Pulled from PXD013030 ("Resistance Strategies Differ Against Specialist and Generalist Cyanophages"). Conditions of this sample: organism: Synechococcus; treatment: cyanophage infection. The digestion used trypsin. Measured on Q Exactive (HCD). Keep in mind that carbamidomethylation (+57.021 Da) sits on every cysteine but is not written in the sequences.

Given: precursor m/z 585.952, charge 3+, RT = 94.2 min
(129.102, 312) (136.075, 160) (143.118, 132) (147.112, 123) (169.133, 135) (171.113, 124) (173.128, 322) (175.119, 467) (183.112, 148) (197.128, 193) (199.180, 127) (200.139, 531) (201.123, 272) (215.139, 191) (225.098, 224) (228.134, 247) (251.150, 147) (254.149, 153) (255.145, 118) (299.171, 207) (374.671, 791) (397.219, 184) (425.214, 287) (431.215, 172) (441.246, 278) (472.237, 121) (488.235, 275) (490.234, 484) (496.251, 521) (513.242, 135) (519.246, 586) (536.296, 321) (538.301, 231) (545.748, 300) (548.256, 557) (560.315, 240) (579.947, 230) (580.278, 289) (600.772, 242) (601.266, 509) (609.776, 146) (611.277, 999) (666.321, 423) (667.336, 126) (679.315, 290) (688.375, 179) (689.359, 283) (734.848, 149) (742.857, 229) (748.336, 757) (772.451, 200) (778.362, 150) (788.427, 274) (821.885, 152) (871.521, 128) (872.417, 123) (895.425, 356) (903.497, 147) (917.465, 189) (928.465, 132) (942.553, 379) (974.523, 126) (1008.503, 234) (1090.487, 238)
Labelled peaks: 175.119 y1+ +R | 496.251 y4+ +FSS | 611.277 y5+ +D | 748.336 y6+ +H | 374.671 y6++ | 431.215 y7++ +I | 488.235 y8++ +N | 1090.487 y9+ +N(+0.98) | 545.748 y9++ | 609.776 y10++ +Q | 666.321 y11++ +L | 734.848 y12++ +H | 490.234 y12+++ | 778.362 y13++ +S | 519.246 y13+++ | 821.885 y14++ +S | 548.256 y14+++ | 201.123 b2+ +LS | 425.214 b4+ +SH | 538.301 b5+ +L | 895.425 b8+ +QN(+0.98)N | 1008.503 b9+ +I | 600.772 y10-H2O++ | 601.266 y10-NH3++ | 183.112 b2-H2O+ | 173.128 a2+ | 397.219 a4+ | 579.947 prec-H2O+++ | 580.278 prec-NH3+++ | 200.139 internal-NI-CO | 225.098 internal-SH | 228.134 internal-NI | 251.150 internal-HL | 513.242 internal-IHDF
First choice: LSSHLQN(+0.98)NIHDFSSR - likely, 70%; alternatively LSSHLQNN(+0.98)IHDFSSR - long shot, 25%